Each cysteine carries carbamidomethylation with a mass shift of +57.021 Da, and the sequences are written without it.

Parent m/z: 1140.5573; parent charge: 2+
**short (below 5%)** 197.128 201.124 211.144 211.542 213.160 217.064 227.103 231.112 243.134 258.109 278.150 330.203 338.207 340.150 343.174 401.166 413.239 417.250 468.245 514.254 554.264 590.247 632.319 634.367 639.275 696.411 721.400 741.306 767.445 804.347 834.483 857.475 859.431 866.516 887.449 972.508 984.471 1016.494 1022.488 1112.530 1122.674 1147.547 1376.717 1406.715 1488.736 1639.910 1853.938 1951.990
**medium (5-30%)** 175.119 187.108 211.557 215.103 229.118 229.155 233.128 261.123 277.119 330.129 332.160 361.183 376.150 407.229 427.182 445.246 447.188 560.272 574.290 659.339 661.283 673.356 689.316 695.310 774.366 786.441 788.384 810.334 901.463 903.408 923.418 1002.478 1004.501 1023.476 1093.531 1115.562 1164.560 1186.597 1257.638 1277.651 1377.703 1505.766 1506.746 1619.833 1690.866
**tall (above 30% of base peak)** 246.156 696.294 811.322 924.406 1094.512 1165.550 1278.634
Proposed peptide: DVDPYALEVLAAVLN(deam)GYDN(deam)AR, probability 0.99
Mods: deamidation on N15 and deamidation on N19
Formula: C101H154N24O36
Theoretical neutral mass: 2279.0958 Da
Error: +1.9 ppm
Explained intensity: 73%
Bond coverage: 18 of 20
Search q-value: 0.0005
Protein: Insulinase family protein (H16_A0364, Q0KEQ6)
Protein positions: 339-359
Neutral mass: 2279.100 Da
Order taken from the database: D1-V2, Y17-D18
Peak assignments: y1 = 175.119, y2 = 246.156, y3 = 361.183, y5 = 639.275, y6 = 696.294, y7 = 811.322, y8 = 924.406, y9 = 1023.476, y10 = 1094.512, y11 = 1165.550, y12 = 1278.634, y13 = 1377.703, y14 = 1506.746, y15 = 1619.833, y16 = 1690.866, y17 = 1853.938, b2 = 215.103, b3 = 330.129, b4 = 427.182, b5 = 590.247, b6 = 661.283, b7 = 774.366, b8 = 903.408, b9 = 1002.478, b10 = 1115.562, b11 = 1186.597, b12 = 1257.638, y3-18 = 343.174, y11-18 = 1147.547, y14-18 = 1488.736, b9-18 = 984.471, a2 = 187.108, int EV-28 = 201.124, int VL = 213.160, int EV = 229.118, int PY-28 = 233.128, int LE = 243.134, int PY = 261.123, int PYA = 332.160, int DPY = 376.150, int ALEV = 413.239, int PYAL = 445.246, int DPYA = 447.188, int PYALE = 574.290, int PYALEV = 673.356

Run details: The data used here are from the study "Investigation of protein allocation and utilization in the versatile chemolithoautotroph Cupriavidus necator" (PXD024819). Material from Cupriavidus necator H16 was analysed. The study asks how the chemolithoautotroph Cupriavidus necator H16 allocates its proteome across growth conditions. Cells were grown in chemostats limited by fructose, formate, succinate or ammonium, with the dilution (growth) rate raised stepwise from 0.05 to 0.25 per hour. Steady-state proteomes were quantified label-free and used to constrain a resource balance analysis model. Conditions of this sample: strain: H16 (DSM 428); genome: GCA_000009285.2; material: whole cells; setting: chemostat steady state; medium: minimal medium, ammonium limitation (fructose carbon source); dilution rate: 0.25 per hour. The sample was digested using trypsin. Recorded with HCD fragmentation (instrument: Q Exactive HF).